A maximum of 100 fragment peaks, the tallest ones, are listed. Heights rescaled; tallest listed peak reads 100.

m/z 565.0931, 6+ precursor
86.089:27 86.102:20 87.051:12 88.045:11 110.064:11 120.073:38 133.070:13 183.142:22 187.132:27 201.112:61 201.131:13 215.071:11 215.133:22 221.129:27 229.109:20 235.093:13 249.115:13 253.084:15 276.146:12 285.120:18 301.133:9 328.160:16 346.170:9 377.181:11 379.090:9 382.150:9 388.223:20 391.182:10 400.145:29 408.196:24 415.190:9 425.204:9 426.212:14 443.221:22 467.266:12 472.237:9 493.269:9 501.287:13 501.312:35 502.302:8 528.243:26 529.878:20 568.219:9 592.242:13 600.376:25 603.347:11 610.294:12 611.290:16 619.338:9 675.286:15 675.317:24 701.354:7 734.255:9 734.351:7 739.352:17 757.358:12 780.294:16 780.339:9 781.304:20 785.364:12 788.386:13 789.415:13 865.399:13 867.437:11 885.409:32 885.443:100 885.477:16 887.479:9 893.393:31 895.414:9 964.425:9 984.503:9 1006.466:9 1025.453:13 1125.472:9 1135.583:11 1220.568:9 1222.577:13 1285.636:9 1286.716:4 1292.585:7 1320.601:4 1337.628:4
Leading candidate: DIFTNNDC(cam)AIGNVHPC(cam)DIMTLVPIFHDEK - 60%
Measured neutral mass: 3384.515 Da
Fragment matches: 885.44 is y7+ | 528.24 is y4+ | 675.32 is y5+ | 443.22 is y7++ | 788.39 is y6+ | 867.44 is y7-H2O+ | 391.18 is y3+ | 984.50 is y8+

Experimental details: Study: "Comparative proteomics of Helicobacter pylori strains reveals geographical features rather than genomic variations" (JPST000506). Sample conditions: organism: Helicobacter pylori. The protease used was trypsin.